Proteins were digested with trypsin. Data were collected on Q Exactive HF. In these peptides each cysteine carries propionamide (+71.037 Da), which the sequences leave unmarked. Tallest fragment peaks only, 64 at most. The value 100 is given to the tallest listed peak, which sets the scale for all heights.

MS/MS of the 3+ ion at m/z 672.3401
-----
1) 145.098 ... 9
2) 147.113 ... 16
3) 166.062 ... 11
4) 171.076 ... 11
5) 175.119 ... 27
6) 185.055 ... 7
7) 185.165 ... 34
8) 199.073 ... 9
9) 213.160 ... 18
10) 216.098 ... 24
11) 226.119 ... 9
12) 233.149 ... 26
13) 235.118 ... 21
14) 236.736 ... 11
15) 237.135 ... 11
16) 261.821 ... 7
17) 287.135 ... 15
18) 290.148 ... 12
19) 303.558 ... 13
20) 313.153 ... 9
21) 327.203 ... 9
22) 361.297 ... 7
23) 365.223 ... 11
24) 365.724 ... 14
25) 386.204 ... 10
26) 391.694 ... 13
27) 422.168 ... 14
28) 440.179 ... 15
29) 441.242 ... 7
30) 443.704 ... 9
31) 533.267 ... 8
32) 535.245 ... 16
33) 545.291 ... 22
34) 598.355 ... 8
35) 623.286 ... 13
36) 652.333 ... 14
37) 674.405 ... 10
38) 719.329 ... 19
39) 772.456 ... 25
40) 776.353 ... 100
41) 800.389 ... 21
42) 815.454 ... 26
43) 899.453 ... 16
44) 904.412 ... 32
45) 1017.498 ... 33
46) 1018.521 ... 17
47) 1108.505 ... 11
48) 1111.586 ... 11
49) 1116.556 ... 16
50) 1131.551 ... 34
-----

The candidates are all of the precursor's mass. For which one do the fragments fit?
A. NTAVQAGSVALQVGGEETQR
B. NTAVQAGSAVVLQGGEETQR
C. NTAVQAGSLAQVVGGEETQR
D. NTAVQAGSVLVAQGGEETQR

B. Counting the matched b and y ions gives 9 for A, 12 for B, 7 for C and 8 for D.

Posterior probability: 99%
Ions assigned:
  175.119 y1
  199.073 b2-NH3
  216.098 b2
  287.135 b3
  386.204 b4
  443.704 y8-H2O++
  533.267 y4
  719.329 y6
  776.353 y7
  800.389 b9
  899.453 b10
  904.412 y8
  1017.498 y9
  1116.556 y10